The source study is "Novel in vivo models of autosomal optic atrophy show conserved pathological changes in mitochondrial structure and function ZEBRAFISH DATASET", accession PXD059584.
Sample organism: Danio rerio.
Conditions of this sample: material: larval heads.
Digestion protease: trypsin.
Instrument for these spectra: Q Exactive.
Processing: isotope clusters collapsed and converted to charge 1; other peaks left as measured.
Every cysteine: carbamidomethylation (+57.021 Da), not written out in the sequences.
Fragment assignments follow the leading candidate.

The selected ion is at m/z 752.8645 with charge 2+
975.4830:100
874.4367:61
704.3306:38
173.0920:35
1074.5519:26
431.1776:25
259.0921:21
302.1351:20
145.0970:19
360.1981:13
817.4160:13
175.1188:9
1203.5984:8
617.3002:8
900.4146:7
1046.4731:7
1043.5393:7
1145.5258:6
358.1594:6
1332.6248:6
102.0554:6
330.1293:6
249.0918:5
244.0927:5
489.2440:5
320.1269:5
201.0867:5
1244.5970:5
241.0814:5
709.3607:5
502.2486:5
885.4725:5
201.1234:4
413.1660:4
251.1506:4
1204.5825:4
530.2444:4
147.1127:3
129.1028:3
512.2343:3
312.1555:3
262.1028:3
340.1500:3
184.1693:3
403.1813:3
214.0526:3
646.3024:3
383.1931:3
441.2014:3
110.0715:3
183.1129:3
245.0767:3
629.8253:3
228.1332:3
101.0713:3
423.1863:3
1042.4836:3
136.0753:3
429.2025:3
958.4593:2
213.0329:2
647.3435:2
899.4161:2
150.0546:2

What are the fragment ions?
y1 at 175.1188, y3 at 360.1981, y4 at 489.2440, y5 at 617.3002, y6 at 704.3306, y7 at 817.4160, y8 at 874.4367, y9 at 975.4830, y10 at 1074.5519, y11 at 1203.5984, y12 at 1332.6248, b2 at 173.0920, b3 at 302.1351, b4 at 431.1776, b5 at 530.2444, b11 at 1145.5258, y9-17 at 958.4593, b4-18 at 413.1660, b5-18 at 512.2343, a2 at 145.0970, a4 at 403.1813, a5 at 502.2486, int(VT-18) at 183.1129, int(AE) at 201.0867, int(VT) at 201.1234, int(EE-18) at 241.0814, int(EE) at 259.0921, int(AEE) at 330.1293, int(EEV-18) at 340.1500, int(EEV) at 358.1594, Imm-Q at 101.0713, Imm-E at 102.0554

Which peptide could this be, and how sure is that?
TAEEVTGLSQEGQR
Match probability: 99%

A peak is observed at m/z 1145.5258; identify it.
m/z 1145.5258 is assigned as b11, that is, the first 11 residues (TAEEVTGLSQE), charge 1+.

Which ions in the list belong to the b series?
b2, b3, b4, b5 and b11.